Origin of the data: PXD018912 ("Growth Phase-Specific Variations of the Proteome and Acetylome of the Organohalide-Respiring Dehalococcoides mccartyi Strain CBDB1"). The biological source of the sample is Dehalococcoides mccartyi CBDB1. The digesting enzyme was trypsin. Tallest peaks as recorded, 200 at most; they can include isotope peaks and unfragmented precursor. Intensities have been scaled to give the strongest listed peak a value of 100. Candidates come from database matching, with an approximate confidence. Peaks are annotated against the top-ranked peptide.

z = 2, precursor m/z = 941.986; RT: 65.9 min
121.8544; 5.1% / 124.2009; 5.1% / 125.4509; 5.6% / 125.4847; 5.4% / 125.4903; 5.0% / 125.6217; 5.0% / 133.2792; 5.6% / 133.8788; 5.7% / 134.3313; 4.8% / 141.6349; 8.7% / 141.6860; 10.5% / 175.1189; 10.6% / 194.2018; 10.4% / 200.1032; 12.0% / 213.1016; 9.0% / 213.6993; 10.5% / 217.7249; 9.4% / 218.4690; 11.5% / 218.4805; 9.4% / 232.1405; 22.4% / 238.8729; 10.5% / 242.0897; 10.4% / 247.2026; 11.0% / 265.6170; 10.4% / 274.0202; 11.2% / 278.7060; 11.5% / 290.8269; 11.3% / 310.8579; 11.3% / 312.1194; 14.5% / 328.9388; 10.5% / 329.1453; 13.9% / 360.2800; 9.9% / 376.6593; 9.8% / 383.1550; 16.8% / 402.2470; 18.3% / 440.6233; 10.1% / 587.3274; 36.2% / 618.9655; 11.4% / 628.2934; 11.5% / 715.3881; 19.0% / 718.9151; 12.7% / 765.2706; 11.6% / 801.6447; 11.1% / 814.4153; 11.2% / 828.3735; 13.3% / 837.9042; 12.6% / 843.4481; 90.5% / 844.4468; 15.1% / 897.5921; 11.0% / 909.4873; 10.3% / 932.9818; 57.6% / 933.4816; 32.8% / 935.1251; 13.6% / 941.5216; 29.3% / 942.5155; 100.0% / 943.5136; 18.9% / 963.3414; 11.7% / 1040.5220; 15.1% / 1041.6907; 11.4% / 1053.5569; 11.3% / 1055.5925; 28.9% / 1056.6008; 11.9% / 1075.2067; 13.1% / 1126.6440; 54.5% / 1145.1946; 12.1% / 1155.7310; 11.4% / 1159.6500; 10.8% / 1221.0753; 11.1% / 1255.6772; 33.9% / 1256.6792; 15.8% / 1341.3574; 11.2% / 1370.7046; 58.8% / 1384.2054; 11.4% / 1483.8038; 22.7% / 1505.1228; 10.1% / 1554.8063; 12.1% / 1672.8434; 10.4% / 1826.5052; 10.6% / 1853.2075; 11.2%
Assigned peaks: 175.12 [y1+], 200.10 [b2+], 232.14 [y2+], 312.12 [b3-NH3+], 329.15 [b3+], 383.16 [b4-NH3+], 402.25 [y4+], 587.33 [y6+], 628.29 [b6+], 715.39 [y7+], 828.37 [b8+], 843.45 [y8+], 844.45 [y8+ iso1], 932.98 [p-H2O++], 933.48 [p-H2O++ iso1], 1040.52 [b10+], 1055.59 [y10+], 1056.60 [y10+ iso1], 1126.64 [y11+], 1255.68 [y12+], 1256.68 [y12+ iso1], 1370.70 [y13+], 1483.80 [y14+]
Possible identities: {"QAEALDEALVQQGQGIGR": 0.99}
Modifications: none; Molecular formula: C78H131N25O29; Bonds covered: 13 of 17; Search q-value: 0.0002; Protein: Adenylate kinase (adk, Q3ZZQ3); Position in protein: 93-110; Taxon: Dehalococcoides mccartyi; Neutral mass: 1881.957 Da